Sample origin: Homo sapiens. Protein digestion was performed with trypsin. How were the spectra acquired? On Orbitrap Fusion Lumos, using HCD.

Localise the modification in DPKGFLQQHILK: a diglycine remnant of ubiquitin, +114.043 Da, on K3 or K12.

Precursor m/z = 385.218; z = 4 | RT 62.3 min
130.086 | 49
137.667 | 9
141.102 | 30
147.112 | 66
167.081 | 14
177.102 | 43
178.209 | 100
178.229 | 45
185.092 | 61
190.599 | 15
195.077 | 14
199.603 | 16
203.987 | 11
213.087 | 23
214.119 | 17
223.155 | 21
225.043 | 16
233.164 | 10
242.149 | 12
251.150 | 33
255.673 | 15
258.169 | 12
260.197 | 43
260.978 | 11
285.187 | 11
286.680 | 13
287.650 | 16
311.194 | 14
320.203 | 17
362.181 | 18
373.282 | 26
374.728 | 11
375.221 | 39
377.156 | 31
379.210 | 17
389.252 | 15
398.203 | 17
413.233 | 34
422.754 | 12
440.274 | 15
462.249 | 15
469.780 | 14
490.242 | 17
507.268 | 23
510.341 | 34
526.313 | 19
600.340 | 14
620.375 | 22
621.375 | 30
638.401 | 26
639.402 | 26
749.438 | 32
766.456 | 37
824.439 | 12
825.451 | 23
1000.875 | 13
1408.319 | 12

The peptide is DPK[GG]GFLQQHILK; the site is K3. y1 at 147.112, y2 at 260.197 and y6 at 766.456: consistent with K3, not with K12.

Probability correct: 99%
Explained peaks: y1-NH3 (130.086) | y1 (147.112) | a2 (185.092) | b2-H2O (195.077) | b2 (213.087) | y4²⁺ (255.673) | y2 (260.197) | y5-NH3²⁺ (311.194) | y3 (373.282) | y6-NH3²⁺ (375.221) | internal QHI (379.210) | y7²⁺ (440.274) | internal LQQH (507.268) | y4 (510.341) | y5-NH3 (621.375) | y5 (638.401) | y6-NH3 (749.438) | y6 (766.456)